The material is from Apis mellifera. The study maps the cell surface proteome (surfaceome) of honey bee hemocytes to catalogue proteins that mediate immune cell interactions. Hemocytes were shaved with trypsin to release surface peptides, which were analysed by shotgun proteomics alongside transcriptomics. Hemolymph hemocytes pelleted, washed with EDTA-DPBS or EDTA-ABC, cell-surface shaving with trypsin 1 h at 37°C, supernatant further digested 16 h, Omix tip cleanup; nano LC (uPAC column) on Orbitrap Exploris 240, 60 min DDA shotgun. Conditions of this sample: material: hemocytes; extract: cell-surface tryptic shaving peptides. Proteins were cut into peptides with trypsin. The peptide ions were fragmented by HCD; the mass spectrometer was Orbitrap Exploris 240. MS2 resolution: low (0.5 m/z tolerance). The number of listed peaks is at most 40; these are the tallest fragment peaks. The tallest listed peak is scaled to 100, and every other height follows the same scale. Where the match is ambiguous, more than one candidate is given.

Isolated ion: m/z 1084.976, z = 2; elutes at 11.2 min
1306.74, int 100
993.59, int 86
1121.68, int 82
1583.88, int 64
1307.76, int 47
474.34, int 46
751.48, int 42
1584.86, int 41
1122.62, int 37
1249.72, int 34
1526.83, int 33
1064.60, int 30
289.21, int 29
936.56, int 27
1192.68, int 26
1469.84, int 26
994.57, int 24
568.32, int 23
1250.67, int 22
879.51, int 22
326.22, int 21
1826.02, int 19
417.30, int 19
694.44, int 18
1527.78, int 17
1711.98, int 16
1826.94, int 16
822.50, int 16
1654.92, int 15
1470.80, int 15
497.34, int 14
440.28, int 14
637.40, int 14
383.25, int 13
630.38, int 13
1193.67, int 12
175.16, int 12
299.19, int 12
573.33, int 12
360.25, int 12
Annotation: 175.16 y1; 289.21 y3; 326.22 b5-H2O; 360.25 y4; 383.25 b6-H2O; 417.30 y5; 440.28 b7-H2O; 474.34 y6; 497.34 b8-H2O; 568.32 b9-H2O; 637.40 y7; 694.44 y8; 751.48 y9; 822.50 y10; 879.51 y11; 936.56 y12; 993.59 y13; 994.57 y13 13C; 1064.60 y14; 1121.68 y15; 1122.62 y15 13C; 1192.68 y16; 1193.67 y16 13C; 1249.72 y17; 1250.67 y17 13C; 1306.74 y18; 1307.76 y18 13C; 1469.84 y19; 1470.80 y19 13C; 1526.83 y20; 1527.78 y20 13C; 1583.88 y21; 1584.86 y21 13C; 1654.92 y22; 1711.98 y23; 1826.02 y25; 1826.94 y25 13C
Suggested sequence: GSAGAGGGAGGYGGAGAGGGAGGYGGAGGR 99%
Modifications: none
Molecular formula: C86H129N33O34
Monoisotopic mass: 2167.9380 Da
Explained intensity: 97%
Protein: Glycine-rich cell wall structural protein 1 isoform X1 (LOC552459, A0A7M7LT60)
Protein positions: 251-280
Order not fixed by the main ion series: G1-A5